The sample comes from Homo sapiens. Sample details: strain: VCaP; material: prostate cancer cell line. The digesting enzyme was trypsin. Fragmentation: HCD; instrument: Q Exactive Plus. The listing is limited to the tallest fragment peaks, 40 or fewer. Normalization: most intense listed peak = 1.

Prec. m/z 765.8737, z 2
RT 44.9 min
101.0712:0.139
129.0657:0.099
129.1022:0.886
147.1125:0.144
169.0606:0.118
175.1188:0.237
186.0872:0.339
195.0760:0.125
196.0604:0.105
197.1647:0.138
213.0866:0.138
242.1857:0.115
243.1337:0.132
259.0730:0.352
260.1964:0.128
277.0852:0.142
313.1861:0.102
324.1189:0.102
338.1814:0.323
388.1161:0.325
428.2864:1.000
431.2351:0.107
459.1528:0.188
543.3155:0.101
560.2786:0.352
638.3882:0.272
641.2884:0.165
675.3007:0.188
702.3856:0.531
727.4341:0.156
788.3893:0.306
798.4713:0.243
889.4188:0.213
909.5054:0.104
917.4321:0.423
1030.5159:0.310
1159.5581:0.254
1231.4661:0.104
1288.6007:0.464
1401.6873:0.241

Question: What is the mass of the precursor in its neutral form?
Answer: From (m/z − 1.00728) × 2 we get 1529.733 Da.

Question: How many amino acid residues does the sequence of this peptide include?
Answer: Number of residues: 14.

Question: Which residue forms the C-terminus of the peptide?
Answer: K = lysine.

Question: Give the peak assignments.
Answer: 428.2864: y4 | 129.1022: y1-H2O | 259.0730: b2-H2O | 388.1161: b3-H2O | 638.3882: y6-H2O | 798.4713: y8 | 459.1528: b4-H2O | 727.4341: y7 | 147.1125: y1 | 277.0852: b2 | 101.0712: immonium Q | 213.0866: b2-CH4SO | 260.1964: y2 | 242.1857: y2-H2O | 909.5054: y9-NH3 | 543.3155: y5

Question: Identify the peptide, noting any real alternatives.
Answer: EM[Oxidation]EAQQAALDPALK
Confidence: good
Other possibilities: none

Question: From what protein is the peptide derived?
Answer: Homeobox protein cut-like 1 (CUX1, P39880), residues 716 to 729.

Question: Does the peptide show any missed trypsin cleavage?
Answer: Count: 0.